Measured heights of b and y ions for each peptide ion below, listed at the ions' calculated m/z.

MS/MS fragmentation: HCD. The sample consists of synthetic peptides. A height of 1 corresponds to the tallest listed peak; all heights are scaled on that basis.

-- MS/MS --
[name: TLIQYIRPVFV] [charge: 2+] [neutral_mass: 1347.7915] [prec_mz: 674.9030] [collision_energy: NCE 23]
mz	Relative intensity	ion
118.09	0.03	y1
215.14	0.87	b2
265.15	0.29	y2
328.22	0.31	b3
444.77	0.03	b7^2+
456.28	0.19	b4
461.28	0.43	y4
493.30	0.01	b8^2+
511.30	0.10	y8^2+
542.83	0.09	b9^2+
567.84	0.52	y9^2+
616.36	0.19	b10^2+
617.38	0.54	y5
619.34	0.21	b5
624.38	0.02	y10^2+
730.46	0.52	y6
732.43	0.12	b6
888.53	0.54	b7
893.52	0.88	y7
1021.58	1.00	y8
1084.65	0.26	b9
1134.67	0.46	y9
1231.72	0.05	b10

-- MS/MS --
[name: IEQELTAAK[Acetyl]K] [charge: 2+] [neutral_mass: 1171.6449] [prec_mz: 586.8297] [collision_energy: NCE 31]
mz	Relative intensity	ion
147.11	0.17	y1
243.13	0.62	b2
280.67	0.03	y5^2+
317.22	0.46	y2
337.22	0.04	y6^2+
371.19	0.28	b3
388.26	0.45	y3
459.29	0.62	y4
465.77	0.10	y8^2+
500.24	0.17	b4
560.34	1.00	y5
673.42	0.70	y6
714.37	0.03	b6
785.40	0.02	b7
802.47	0.79	y7
930.53	0.82	y8
1059.57	0.33	y9

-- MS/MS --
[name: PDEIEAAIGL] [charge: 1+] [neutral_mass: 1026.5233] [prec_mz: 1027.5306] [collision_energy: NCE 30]
mz	Relative intensity	ion
213.09	0.22	b2
302.21	0.04	y3
342.13	1.00	b3
455.21	0.63	b4
584.26	0.50	b5
655.29	0.61	b6
726.33	0.86	b7
839.41	0.07	b8

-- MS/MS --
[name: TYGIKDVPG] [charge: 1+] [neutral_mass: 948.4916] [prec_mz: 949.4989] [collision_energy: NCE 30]
mz	Relative intensity	ion
173.09	0.04	y2
265.12	0.18	b2
322.14	0.69	b3
435.22	0.19	b4
515.28	0.13	y5
563.32	0.06	b5
678.35	0.85	b6
685.39	0.03	y7
777.41	1.00	b7
874.47	0.03	b8

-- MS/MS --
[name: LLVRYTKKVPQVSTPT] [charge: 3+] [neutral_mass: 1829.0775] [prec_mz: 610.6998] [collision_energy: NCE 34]
mz	Relative intensity	ion
120.07	0.02	y1
217.12	1.00	y2
227.18	0.05	b2
318.17	0.04	y3
482.34	0.03	b4
501.83	0.05	b8^2+
551.36	0.12	b9^2+
599.89	0.02	b10^2+
645.41	0.04	b5
663.92	0.09	b11^2+
713.45	0.07	b12^2+
746.46	0.03	b6
756.97	0.03	b13^2+
807.49	0.11	b14^2+
874.55	0.07	b7
1002.65	0.04	b8
1101.71	0.07	b9